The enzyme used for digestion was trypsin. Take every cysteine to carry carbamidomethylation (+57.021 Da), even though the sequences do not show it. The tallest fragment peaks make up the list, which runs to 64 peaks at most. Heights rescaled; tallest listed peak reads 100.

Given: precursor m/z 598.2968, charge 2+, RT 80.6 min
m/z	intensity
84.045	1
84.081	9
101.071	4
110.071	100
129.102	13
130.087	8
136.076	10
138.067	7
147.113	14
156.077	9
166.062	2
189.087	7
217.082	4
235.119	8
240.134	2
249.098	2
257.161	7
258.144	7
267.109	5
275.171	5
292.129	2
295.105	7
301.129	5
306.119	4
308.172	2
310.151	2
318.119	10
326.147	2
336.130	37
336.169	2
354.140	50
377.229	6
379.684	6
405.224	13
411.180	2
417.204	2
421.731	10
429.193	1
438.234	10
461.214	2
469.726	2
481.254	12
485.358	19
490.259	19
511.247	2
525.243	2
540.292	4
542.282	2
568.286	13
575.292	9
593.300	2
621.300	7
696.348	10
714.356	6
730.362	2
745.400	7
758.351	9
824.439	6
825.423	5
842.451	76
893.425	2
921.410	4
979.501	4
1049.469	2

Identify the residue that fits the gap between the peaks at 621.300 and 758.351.
The gap equals 137.051 and corresponds to histidine (H), which has a residue mass of 137.059.

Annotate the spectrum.
imm H 110.07; y7 842.45; b3 354.14; b3-H2O 336.13; y8²⁺ 490.26; y1 147.11; int(PGIHY) 568.29; int(HPGI) 405.22; y1-H2O 129.10; y3 438.23; y7²⁺ 421.73; imm Y 136.08; int(PGIHYQ) 696.35; imm K-NH3 84.08; y4 575.29; b7 758.35; y1-NH3 130.09; int(HP) 235.12; a2 189.09; y2-NH3 258.14; b6 621.30; y6 745.40; y2-H2O 257.16; b7²⁺ 379.68; int(HY) 301.13; y2 275.17; int(EH) 267.11; y7-NH3 825.42; imm Q 101.07; y8 979.50; b2 217.08; int(YQ) 292.13; b9 1049.47; int(EH-H2O) 249.10; b8²⁺ 461.21; a6 593.30; a7 730.36; int(GIH) 308.17; a3 326.15; b9²⁺ 525.24; imm E-H2O 84.05

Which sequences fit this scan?
SEHPGIHYQK (firm, 99%)

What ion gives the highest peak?
The peak at m/z 110.071 is the ion imm H, which here means the immonium ion of histidine.